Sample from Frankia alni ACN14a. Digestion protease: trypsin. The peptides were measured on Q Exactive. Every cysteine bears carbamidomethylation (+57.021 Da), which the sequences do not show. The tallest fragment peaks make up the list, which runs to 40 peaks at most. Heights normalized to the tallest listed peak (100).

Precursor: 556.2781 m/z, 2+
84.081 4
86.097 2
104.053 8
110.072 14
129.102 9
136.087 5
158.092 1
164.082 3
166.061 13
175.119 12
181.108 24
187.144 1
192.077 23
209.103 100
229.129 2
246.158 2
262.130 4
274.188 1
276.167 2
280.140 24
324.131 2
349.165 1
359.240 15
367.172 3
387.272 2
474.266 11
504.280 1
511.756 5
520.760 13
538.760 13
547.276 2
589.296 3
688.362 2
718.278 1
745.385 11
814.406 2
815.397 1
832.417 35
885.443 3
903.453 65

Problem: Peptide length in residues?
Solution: A total of 11 residues.

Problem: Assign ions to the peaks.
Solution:
y1	175.119
y2	246.158
y3	359.240
y4	474.266
y5	589.296
y6	688.362
y7	745.385
y8	832.417
y9	903.453
y10^2	520.760
b2	209.103
b3	280.140
b4	367.172
y1-NH3	158.092
y2-NH3	229.129
y8-H2O	814.406
y8-NH3	815.397
y9-H2O	885.443
y10-H2O^2	511.756
b4-H2O	349.165
a2	181.108
prec-H2O^2	547.276
immonium L/I	86.097
immonium H	110.072

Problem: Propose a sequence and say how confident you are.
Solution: AHASGVDDLAR [firm, 99%]

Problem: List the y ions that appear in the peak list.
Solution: y1, y2, y3, y4, y5, y6, y7, y8, y9 and y10.

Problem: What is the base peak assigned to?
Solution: The signal at m/z 209.103 corresponds to b2, namely the first 2 residues (AH), charge 1+.